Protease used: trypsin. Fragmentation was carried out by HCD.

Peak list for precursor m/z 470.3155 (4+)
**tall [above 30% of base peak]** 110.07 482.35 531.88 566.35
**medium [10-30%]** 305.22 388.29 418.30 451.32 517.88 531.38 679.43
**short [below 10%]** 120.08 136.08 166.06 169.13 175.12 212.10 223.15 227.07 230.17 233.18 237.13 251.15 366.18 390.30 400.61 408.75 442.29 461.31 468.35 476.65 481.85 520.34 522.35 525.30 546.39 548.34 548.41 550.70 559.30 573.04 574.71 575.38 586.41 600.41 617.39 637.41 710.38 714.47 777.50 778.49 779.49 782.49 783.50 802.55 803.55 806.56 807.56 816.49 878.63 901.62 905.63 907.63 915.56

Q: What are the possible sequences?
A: (tmtpro)-LIK(tmtpro)VHLDK(tmtpro) - 99%

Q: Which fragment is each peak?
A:
Imm-H: 110.07
HL-CO internal: 223.15
VH internal: 237.13
HL internal: 251.15
intact tag: 305.22
HLD internal: 366.18
a1: 390.30
b5 3+: 400.61
y4 2+: 408.75
b1: 418.30
y1: 451.32
b7 3+: 476.65
b3 2+: 482.35
b2: 531.38
b4 2+: 531.88
IK(tmtpro) internal: 546.39
y2-H2O: 548.34
y2: 566.35
b5 2+: 600.41
y3: 679.43
b7 2+: 714.47
y4: 816.49
y5: 915.56

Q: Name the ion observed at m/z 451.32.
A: m/z 451.32, ion y1, the last residue (K), charge 1+.

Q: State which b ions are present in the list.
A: b1, b2, b3, b4, b5 and b7.

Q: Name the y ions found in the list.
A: y1, y2, y3, y4 and y5.